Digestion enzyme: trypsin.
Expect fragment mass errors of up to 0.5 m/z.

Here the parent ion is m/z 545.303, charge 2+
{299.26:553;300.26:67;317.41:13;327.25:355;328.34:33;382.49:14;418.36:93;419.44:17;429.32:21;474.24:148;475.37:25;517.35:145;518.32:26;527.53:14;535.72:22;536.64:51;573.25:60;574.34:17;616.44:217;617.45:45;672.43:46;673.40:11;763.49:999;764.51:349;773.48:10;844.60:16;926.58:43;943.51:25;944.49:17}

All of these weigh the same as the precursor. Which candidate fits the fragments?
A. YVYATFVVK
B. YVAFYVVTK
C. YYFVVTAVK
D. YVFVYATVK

C, i.e. YYFVVTAVK. b and y ions that find a matching peak: 3 for A, 2 for B, 14 for C and 5 for D.

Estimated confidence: confident
Fragment assignments: 299.26 a2 or y3-H2O, 327.25 b2, 418.36 y4, 419.44 y4 13C, 474.24 b3, 475.37 b3 13C, 517.35 y5, 518.32 y5 13C, 573.25 b4, 574.34 b4 13C, 616.44 y6, 617.45 y6 13C, 672.43 b5, 673.40 b5 13C, 763.49 y7, 764.51 y7 13C, 773.48 b6, 926.58 y8, 943.51 b8, 944.49 b8 13C